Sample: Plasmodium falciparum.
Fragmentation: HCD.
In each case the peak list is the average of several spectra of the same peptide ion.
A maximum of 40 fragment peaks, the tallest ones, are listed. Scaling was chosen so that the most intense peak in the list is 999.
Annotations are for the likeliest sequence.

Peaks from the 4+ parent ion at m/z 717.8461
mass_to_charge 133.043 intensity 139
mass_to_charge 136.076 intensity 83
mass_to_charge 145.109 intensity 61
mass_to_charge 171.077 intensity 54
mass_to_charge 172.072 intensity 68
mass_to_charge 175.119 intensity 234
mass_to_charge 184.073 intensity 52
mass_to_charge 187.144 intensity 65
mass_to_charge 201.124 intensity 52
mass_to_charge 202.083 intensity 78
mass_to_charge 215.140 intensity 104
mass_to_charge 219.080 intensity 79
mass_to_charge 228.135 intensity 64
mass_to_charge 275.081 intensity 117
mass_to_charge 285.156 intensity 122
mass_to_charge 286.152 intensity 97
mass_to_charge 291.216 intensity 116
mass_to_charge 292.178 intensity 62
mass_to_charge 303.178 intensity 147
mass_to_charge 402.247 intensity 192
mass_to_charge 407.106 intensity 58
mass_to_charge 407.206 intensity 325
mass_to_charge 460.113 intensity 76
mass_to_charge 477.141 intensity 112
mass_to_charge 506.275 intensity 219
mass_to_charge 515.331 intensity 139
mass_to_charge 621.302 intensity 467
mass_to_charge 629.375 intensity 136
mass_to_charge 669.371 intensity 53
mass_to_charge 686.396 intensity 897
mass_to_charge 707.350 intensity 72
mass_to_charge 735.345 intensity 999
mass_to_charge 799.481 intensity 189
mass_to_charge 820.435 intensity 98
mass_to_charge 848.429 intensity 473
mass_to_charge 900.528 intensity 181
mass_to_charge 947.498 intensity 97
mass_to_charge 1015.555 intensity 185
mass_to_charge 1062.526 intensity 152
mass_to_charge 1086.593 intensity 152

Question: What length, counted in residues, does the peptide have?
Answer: It contains 24 residues.

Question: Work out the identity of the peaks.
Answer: 175.119 = y(1)+ +R | 303.178 = y(2)+ +Q | 402.247 = y(3)+ +V | 515.331 = y(4)+ +L | 629.375 = y(5)+ +N | 686.396 = y(6)+ +G | 799.481 = y(7)+ +I | 900.528 = y(8)+ +T | 1015.555 = y(9)+ +D | 1086.593 = y(10)+ +A | 292.178 = b(1)+ +[+144.1021]-F | 407.206 = b(2)+ +D | 506.275 = b(3)+ +V | 621.302 = b(4)+ +D | 735.345 = b(5)+ +N | 848.429 = b(6)+ +L | 947.498 = b(7)+ +V | 1062.526 = b(8)+ +D | 286.152 = y(2)-NH3+ | 669.371 = y(6)-NH3+ | 707.350 = a(5)+ | 820.435 = a(6)+ | 172.072 = int(GN) | 184.073 = int(NS-H2O) | 187.144 = int(TI-CO) | 202.083 = int(NS) | 215.140 = int(TI) | 228.135 = int(NL) | 275.081 = int(C[+57.0215]N) | 285.156 = int(IGN) | 407.106 = int(DMC[+57.0215]) | 477.141 = int(C[+57.0215]NSD) | 133.043 = Imm-C(cam) | 145.109 = intact tag

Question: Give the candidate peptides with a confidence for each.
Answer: [+144.1021]-FDVDNLVDMC[+57.0215]NSDLADTIGNLVQR
Match confidence: near certain
Other contenders: none close

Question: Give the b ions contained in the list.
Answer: b1, b2, b3, b4, b5, b6, b7 and b8.